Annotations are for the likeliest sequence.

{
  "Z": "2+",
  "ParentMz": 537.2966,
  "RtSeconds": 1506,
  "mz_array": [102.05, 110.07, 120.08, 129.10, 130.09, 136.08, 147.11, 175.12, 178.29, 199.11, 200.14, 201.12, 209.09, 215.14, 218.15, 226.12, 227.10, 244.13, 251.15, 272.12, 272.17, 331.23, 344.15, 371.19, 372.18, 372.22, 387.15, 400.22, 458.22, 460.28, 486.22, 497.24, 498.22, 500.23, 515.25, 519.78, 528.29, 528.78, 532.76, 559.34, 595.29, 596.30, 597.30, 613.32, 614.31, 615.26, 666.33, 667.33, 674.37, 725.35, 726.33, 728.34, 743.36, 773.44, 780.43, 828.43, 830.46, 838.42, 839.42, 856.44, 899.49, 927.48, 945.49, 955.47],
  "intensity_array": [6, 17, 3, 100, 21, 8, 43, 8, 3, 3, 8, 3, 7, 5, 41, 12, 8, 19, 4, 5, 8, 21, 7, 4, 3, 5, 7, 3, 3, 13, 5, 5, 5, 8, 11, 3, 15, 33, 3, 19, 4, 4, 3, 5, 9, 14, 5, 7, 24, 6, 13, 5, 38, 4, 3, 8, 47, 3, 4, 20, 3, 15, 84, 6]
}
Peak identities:
imm. E 102.05
y1-H2O 129.10
y1-NH3 130.09
y1 147.11
y2-H2O 200.14
y2-NH3 201.12
y2 218.15
b2-H2O 226.12
b2-NH3 227.10
b2 244.13
internal DGV 272.12
y3 331.23
internal DVE 344.15
internal GVDV 371.19
b7++ 372.18
a4 372.22
internal DGVD 387.15
b4 400.22
y4 460.28
b5-H2O 497.24
b5-NH3 498.22
b5 515.25
parent-H2O++ 528.29
parent-NH3++ 528.78
y5 559.34
b6-H2O 596.30
b6 614.31
y6 674.37
b7-H2O 725.35
b7-NH3 726.33
b7 743.36
y7 773.44
y8 830.46
b8-NH3 839.42
b8 856.44
a9 899.49
b9 927.48
y9 945.49
Proposed peptide: KDGVDVEIAK (prob. 0.99)
Modifications: none
Backbone bonds with an ion: 9 of 9
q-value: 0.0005
Order not shown by the fragments: none

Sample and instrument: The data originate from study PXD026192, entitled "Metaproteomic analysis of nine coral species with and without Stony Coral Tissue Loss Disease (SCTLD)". Sample conditions: organism: Meandrina meandrites; material: coral nubbin (tissue with skeleton). Cleavage enzyme: trypsin. The spectra were recorded on Orbitrap Fusion Lumos.